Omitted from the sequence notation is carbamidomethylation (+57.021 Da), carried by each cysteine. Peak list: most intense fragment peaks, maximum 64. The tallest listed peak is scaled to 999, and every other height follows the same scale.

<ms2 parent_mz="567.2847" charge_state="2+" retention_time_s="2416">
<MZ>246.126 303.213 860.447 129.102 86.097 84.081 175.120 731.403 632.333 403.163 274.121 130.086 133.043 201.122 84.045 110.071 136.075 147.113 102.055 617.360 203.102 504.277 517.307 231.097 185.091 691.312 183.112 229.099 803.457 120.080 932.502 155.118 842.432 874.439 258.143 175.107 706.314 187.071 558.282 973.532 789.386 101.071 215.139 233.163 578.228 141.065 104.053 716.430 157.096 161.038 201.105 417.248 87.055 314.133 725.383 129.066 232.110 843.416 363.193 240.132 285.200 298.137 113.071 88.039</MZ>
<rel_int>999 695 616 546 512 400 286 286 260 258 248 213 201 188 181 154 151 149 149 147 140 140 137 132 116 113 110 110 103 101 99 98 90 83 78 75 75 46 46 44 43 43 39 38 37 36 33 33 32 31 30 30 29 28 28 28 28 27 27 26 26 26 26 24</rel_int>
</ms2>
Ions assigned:
y1	175.120
y2	303.213
y4	517.307
y5	632.333
y6	731.403
y7	860.447
y8	973.532
b2	274.121
b3	403.163
y7-H2O	842.432
y7-NH3	843.416
a1	133.043
a2	246.126
parent-H2O^2	558.282
E-H2O immonium	84.045
K-NH3 immonium	84.081
L/I immonium	86.097
D immonium	88.039
E immonium	102.055
Match: CLEVDVDKR (0.99)
Elemental formula: C46H80N14O17S
Calculated monoisotopic mass: 1132.5547 Da
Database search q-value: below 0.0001
From protein: non-specific serine/threonine protein kinase (MEDL_68198, A0A8S3VL10)
Residues: 551-559
Measured neutral mass: 1132.555 Da

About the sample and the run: Taxon: Mytilus edulis. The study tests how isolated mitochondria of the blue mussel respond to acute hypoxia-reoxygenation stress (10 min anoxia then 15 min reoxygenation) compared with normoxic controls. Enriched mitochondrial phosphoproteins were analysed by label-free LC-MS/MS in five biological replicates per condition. Experimental condition: material: digestive gland mitochondria; extract: phosphoprotein enrichment; treatment: hypoxia-reoxygenation (10 min anoxia, 15 min reoxygenation). Enzyme used for proteolysis: trypsin. For these measurements the instrument was Q Exactive.